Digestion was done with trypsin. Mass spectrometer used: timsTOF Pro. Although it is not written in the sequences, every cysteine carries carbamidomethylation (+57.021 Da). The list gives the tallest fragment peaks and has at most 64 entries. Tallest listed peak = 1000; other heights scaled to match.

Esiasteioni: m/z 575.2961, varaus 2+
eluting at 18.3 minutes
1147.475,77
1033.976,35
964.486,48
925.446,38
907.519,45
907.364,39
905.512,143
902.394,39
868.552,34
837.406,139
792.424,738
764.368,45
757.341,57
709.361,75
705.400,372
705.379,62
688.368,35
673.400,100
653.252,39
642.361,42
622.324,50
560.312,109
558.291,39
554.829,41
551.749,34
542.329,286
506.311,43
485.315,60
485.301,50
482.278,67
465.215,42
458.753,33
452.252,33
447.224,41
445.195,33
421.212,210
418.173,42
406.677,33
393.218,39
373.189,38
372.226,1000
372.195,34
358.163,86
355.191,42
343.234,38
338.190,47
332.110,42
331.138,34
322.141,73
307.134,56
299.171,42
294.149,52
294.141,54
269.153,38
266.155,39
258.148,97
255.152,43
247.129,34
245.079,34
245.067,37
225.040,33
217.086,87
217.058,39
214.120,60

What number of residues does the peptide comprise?
Its length is 10 residues.

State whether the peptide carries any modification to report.
No, none.

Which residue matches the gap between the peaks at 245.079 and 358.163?
Gap 113.084: leucine or isoleucine (L/I), residue mass 113.084.

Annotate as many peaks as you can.
245.079 (b(2)); 258.148 (y(2)-NH3); 355.191 (y(3)-NH3); 358.163 (b(3)); 372.226 (y(3)); 421.212 (int LSYG); 445.195 (b(4)); 485.301 (y(4)); 542.329 (y(5)); 688.368 (y(6)-NH3); 705.400 (y(6)); 792.424 (y(7)); 905.512 (y(8))

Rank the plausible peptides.
DELSYGIPQK (high)

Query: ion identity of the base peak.
The peak at m/z 372.226 is the ion y(3), which here means the last 3 residues (PQK), charge 1+.